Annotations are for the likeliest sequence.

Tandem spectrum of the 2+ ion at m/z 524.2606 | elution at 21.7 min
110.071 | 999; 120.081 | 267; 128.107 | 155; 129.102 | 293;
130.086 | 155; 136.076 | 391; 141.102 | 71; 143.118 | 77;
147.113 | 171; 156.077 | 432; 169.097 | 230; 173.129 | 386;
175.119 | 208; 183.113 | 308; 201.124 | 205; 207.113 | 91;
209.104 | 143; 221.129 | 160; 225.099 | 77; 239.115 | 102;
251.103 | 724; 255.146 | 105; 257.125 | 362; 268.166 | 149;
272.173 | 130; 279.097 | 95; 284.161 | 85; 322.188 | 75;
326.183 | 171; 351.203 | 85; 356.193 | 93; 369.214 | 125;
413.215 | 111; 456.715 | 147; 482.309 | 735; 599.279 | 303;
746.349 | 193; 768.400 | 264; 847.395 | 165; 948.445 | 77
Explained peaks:
y3 +HGL: 326.183
y4 +S: 413.215
y6 +GE: 599.279
y7 +F: 746.349
y8 +T: 847.395
y9 +T: 948.445
b2 +VT: 201.124
b2-H2O: 183.113
b3-H2O: 284.161
a2: 173.129
Imm-H: 110.071
Imm-F: 120.081
Potential peptides: {"VTTFGESHGL": 0.99}
Modifications: none
Calculated mass: 1046.5033 Da
Precursor mass error: +3.2 ppm
Neutral mass: 1046.507 Da
Peptide ends: one end was not made by the enzyme

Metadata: Digestion enzyme: trypsin. Fragmentation method: HCD.